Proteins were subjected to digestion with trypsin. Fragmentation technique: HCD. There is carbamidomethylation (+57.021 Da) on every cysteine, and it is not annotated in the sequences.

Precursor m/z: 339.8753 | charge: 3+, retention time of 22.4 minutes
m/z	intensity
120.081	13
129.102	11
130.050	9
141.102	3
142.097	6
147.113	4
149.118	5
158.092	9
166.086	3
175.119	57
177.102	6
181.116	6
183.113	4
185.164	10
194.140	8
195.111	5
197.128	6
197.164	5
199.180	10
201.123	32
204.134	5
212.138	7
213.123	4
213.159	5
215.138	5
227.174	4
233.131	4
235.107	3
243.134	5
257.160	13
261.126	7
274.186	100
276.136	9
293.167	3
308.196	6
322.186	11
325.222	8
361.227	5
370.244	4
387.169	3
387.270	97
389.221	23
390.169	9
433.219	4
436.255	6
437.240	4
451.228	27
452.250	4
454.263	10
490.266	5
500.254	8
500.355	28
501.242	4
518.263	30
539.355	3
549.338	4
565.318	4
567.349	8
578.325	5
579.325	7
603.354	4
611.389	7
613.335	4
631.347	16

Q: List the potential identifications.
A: KM[+15.9949]IELLVR (0.99)

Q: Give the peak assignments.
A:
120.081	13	none
129.102	11	none
130.050	9	none
141.102	3	none
142.097	6	none
147.113	4	none
149.118	5	none
158.092	9	y1-NH3
166.086	3	none
175.119	57	y1
177.102	6	none
181.116	6	none
183.113	4	none
185.164	10	int(LV-CO)
194.140	8	y3++
195.111	5	b3++
197.128	6	none
197.164	5	none
199.180	10	int(LL-CO)
201.123	32	none
204.134	5	none
212.138	7	b2-CH4SO
213.123	4	none
213.159	5	int(LV)
215.138	5	int(IE-CO)
227.174	4	int(LL)
233.131	4	int(M[+15.9949]I-CO)
235.107	3	none
243.134	5	int(IE)
257.160	13	y2-NH3
261.126	7	int(M[+15.9949]I)
274.186	100	y2
276.136	9	b2
293.167	3	none
308.196	6	none
322.186	11	none
325.222	8	b3-CH4SO
361.227	5	a3
370.244	4	y3-NH3
387.169	3	none
387.270	97	y3
389.221	23	b3
390.169	9	int(M[+15.9949]IE)
433.219	4	none
436.255	6	y7-H2O++
437.240	4	none
451.228	27	none
452.250	4	none
454.263	10	b4-CH4SO
490.266	5	a4
500.254	8	b4-H2O
500.355	28	y4
501.242	4	none
518.263	30	b4
539.355	3	none
549.338	4	none
565.318	4	none
567.349	8	b5-CH4SO
578.325	5	none
579.325	7	none
603.354	4	a5
611.389	7	y5-H2O
613.335	4	b5-H2O
631.347	16	b5